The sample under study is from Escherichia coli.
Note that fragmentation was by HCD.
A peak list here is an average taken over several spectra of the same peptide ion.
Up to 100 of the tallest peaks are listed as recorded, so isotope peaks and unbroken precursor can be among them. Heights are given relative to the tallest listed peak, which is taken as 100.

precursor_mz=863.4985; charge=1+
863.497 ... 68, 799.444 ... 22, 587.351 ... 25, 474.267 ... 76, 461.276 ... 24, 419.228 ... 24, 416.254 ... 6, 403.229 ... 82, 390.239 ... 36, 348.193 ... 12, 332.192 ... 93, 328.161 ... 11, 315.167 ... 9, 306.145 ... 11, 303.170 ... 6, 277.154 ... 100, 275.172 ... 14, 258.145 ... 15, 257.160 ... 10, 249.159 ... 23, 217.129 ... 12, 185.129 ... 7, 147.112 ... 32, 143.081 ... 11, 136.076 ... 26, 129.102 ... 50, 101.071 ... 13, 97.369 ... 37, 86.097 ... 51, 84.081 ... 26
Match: YLIAAGQK (0.99)
PTMs: none | Calculated mass: 862.4913 Da | Matched intensity: 83% | Protein's organism: Escherichia coli
Fragment annotation: immonium K-NH3 = 84.081, immonium L/I = 86.097, immonium Q = 101.071, y1-H2O = 129.102, immonium Y = 136.076, internal AA = 143.081, y1 = 147.112, internal IA = 185.129, a2 = 249.159, y2-H2O = 257.160, y2 = 275.172, b2 = 277.154, internal AAGQ = 328.161, y3 = 332.192, b3 = 390.239, y4 = 403.229, b4 = 461.276, y5 = 474.267, y6 = 587.351, p = 863.497